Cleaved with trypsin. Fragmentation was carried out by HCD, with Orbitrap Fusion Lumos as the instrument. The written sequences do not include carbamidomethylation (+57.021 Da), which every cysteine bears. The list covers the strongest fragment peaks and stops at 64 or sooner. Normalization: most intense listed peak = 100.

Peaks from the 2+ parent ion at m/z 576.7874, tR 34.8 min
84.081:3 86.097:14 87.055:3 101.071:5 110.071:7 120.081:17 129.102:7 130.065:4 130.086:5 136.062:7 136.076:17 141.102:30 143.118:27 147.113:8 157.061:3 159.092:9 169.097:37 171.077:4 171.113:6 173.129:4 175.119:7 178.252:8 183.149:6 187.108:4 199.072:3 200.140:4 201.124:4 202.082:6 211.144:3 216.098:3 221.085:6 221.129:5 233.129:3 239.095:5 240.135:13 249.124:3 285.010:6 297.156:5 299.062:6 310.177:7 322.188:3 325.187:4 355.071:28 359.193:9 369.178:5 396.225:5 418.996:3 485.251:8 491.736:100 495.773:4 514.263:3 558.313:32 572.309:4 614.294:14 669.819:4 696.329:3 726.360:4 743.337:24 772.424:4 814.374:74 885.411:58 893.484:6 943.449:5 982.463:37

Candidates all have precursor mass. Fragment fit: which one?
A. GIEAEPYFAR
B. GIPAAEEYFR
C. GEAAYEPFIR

Candidate B. Ion types: b and y; matched: 4 for A, 10 for B and 1 for C.

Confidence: secure, 99%
Ion assignments: 491.736 is y8^2 | 814.374 is y6 | 885.411 is y7 | 982.463 is y8 | 169.097 is int(PA) | 141.102 is int(PA-28) | 143.118 is a2 | 743.337 is y5 | 120.081 is Imm-F | 136.076 is Imm-Y | 614.294 is y4 | 86.097 is Imm-L/I | 240.135 is int(PAA) | 485.251 is y3 | 175.119 is y1 | 171.113 is b2 | 183.149 is int(IP-28) | 369.178 is int(PAAE) | 211.144 is int(IP) | 322.188 is y2